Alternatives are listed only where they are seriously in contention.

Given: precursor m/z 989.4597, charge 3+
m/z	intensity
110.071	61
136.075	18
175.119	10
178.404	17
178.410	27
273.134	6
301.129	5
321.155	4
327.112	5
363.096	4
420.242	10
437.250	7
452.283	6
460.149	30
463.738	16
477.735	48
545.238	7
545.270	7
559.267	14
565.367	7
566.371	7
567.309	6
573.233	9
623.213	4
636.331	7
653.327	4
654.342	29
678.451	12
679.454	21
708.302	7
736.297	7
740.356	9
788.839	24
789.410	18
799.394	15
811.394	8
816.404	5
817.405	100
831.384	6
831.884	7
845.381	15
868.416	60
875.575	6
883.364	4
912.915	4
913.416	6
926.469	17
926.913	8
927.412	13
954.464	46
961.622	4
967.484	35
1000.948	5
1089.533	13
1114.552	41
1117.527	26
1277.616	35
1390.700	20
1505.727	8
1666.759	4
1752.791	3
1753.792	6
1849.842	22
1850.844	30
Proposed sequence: [+304.2071]-DFSYHYPSC[+57.0215]DLYFVGASSEVYR
Assignment confidence: 99%
Theoretical neutral mass: 2965.3554 Da | Mass error: +0.6 ppm | Explained intensity: 82% | Cleavages seen: 18 of 21 | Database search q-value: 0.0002 | Protein: Nucleolar protein 10 (NOL10, Q9BSC4) | Residues: 139-160 | Organism: Homo sapiens | Order taken from the database: S8-C9, S18-E19, V20-Y21
Identified fragments:
  817.405 b4+
  110.071 immonium H
  868.416 y8+
  477.735 b5++
  954.464 b5+
  1114.552 y10+
  1277.616 y11+
  967.484 y9+
  460.149 PSC[+57.0215]D internal
  1850.844 y16+ 13C
  654.342 b3+
  1117.527 b6+
  788.839 b10++
  1849.842 y16+
  1390.700 y12+
  789.410 a4+
  136.075 immonium Y
  926.469 a5+
  845.381 b11++
  799.394 b4-H2O+
  559.267 b6++
  927.412 b12++ 13C
  1089.533 a6+
  420.242 b1+
  175.119 y1+
  573.233 PSC[+57.0215]DL internal
  740.356 y6+
  926.913 b12++
  811.394 y7+
  1505.727 y13+
  636.331 b3-H2O+
  736.297 PSC[+57.0215]DLY internal
  437.250 y3+
  567.309 b2+
  1753.792 y15+ 13C
  273.134 YH-CO internal
  301.129 YH internal
  321.155 y2-NH3+
  653.327 y5+
  363.096 SC[+57.0215]D internal
  1752.791 y15+

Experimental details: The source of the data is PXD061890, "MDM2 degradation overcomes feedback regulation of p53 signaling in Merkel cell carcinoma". The sample was prepared from Homo sapiens. The sample was digested using trypsin. The spectra come from Orbitrap Fusion Lumos, and fragmentation was by HCD.